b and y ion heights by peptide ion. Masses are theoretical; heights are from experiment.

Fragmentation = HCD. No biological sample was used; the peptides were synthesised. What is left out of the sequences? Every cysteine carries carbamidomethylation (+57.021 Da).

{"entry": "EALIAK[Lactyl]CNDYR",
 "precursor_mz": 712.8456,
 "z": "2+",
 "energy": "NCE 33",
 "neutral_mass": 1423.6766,
 "peak_mz": [175.119, 201.087, 314.171, 338.182, 427.255, 453.209, 498.292, 567.252, 698.408],
 "rel": [25, 100, 69, 77, 5, 6, 2, 10, 1],
 "assignment": ["y1", "b2", "b3", "y2", "b4", "y3", "b5", "y4", "b6"]}

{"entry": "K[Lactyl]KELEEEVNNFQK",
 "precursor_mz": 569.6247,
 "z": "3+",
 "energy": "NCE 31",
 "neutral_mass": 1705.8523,
 "peak_mz": [147.113, 229.634, 268.645, 275.171, 325.666, 329.218, 350.697, 375.201, 415.219, 422.240, 458.261, 479.740, 529.274, 536.283, 571.345, 643.317, 650.326, 700.388, 716.851, 749.394, 780.881, 829.430, 878.437, 958.473, 1007.479, 1057.541, 1136.522, 1171.584, 1378.649],
 "rel": [51, 1, 1, 30, 5, 20, 11, 10, 13, 24, 42, 4, 4, 23, 50, 4, 100, 46, 4, 56, 2, 47, 26, 58, 19, 11, 1, 1, 1],
 "assignment": ["y1", "b3^2", "y4^2", "y2", "y5^2", "b2", "b5^2", "y6^2", "b6^2", "y3", "b3", "b7^2", "b8^2", "y4", "b4", "b10^2", "y5", "b5", "b11^2", "y6", "b12^2", "b6", "y7", "b7", "y8", "b8", "y9", "b9", "y11"]}

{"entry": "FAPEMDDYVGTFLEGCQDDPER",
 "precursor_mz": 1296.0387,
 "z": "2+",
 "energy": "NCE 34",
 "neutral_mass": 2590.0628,
 "peak_mz": [175.119, 401.214, 516.241, 976.379, 1105.422, 1218.505, 1365.574, 1466.622, 1523.643, 1622.712],
 "rel": [25, 100, 12, 23, 12, 12, 15, 6, 37, 14],
 "assignment": ["y1", "y3", "y4", "y8", "y9", "y10", "y11", "y12", "y13", "y14"]}